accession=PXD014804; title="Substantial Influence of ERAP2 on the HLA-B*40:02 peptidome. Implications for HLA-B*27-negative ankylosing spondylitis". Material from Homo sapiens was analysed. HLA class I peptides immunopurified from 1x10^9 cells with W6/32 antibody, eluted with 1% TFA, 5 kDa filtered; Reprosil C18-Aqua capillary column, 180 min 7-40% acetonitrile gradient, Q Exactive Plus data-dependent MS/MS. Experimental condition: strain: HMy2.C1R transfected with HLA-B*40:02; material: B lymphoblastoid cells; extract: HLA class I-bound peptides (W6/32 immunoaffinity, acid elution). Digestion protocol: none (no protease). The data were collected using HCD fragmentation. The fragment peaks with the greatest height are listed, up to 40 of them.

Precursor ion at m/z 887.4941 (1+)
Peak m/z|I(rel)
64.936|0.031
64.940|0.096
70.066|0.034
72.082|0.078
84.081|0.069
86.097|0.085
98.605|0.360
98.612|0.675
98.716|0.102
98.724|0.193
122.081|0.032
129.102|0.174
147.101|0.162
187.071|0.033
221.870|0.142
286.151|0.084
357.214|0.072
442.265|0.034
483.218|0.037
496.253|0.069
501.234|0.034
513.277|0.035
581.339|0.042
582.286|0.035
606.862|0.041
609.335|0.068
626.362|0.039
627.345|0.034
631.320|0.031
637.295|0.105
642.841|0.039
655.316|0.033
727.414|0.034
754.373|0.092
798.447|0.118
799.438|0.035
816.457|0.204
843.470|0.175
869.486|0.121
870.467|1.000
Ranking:
- RELNITAA (0.70)
- ALGRDITAA (0.25)
More than one sequence is compatible with the scan.
Fragment ions, assuming the first:
86.097	L/I immonium
286.151	b2
357.214	y4-H2O
442.265	int. LNIT
496.253	b4-NH3
513.277	b4
609.335	b5-NH3
626.362	b5
727.414	b6
798.447	b7
869.486	p-H2O
870.467	p-NH3